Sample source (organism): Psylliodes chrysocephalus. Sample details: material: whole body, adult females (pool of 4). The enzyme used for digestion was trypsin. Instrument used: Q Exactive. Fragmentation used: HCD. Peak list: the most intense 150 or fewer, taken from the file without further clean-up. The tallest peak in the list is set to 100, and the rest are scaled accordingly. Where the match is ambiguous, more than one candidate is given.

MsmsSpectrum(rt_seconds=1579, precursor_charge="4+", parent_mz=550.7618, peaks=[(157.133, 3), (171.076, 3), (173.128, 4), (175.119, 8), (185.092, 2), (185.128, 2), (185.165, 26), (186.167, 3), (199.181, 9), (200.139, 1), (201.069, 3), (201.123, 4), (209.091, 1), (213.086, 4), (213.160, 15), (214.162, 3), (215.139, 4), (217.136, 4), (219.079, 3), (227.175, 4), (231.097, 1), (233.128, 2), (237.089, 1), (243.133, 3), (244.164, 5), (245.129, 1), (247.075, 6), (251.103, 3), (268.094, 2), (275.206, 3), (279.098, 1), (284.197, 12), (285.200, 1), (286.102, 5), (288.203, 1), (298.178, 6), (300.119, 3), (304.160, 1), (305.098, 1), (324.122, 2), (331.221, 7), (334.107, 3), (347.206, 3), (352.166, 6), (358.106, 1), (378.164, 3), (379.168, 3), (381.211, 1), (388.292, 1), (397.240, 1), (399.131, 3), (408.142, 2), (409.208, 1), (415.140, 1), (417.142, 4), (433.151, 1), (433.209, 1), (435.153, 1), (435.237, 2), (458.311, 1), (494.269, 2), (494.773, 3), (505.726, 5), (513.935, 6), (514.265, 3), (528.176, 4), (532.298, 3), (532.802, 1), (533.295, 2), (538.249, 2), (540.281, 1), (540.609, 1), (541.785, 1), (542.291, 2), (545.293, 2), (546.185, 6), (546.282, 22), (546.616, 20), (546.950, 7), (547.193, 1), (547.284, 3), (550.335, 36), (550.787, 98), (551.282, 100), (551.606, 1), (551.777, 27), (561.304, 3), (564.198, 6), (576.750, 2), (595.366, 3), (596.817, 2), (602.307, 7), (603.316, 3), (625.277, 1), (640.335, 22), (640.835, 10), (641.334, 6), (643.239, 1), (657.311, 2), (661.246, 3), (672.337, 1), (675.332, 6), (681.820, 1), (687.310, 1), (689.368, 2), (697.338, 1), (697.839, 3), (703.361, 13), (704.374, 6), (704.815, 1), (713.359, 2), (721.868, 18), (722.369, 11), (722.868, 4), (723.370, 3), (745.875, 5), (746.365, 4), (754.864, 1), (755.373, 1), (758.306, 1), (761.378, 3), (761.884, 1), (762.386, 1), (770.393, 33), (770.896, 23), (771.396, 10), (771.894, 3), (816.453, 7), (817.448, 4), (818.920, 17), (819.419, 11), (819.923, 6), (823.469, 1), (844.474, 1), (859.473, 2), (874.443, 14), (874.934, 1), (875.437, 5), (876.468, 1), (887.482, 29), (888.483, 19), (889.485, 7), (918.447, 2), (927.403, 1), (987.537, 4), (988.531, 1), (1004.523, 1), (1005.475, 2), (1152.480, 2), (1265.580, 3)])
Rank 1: MDSTEPPYSENRFEEIKK
P(correct): 99%
Mods: none
Elemental formula: C95H146N24O34S
Theoretical neutral mass: 2199.0154 Da
Order not fixed by the main ion series: M1-D2, N11-E15
Ions assigned:
- y2, 275.21
- y3, 388.29
- y8++, 532.30
- y9++, 596.82
- y10++, 640.34
- y11++, 721.87
- y12++, 770.39
- y12+++, 513.94
- y13++, 818.92
- y13+++, 546.28
- b2, 247.08
- b3, 334.11
- b4, 435.15
- b5, 564.20
- b6, 661.25
- b7, 758.31
- y11-NH3++, 713.36
- y14-H2O++, 874.44
- b4-H2O, 417.14
- b5-H2O, 546.19
- b6-H2O, 643.24
- a2, 219.08
- y12+++ iso1, 514.27
- y8++ iso1, 532.80
- y13+++ iso1, 546.62
- y13+++ iso2, 546.95
- y13+++ iso3, 547.28
- y10++ iso1, 640.84
- y10++ iso2, 641.33
- y11++ iso1, 722.37
- y11++ iso2, 722.87
- y11++ iso3, 723.37
- y12++ iso1, 770.90
- y12++ iso2, 771.40
- y12++ iso3, 771.89
- y13++ iso1, 819.42
- y13++ iso2, 819.92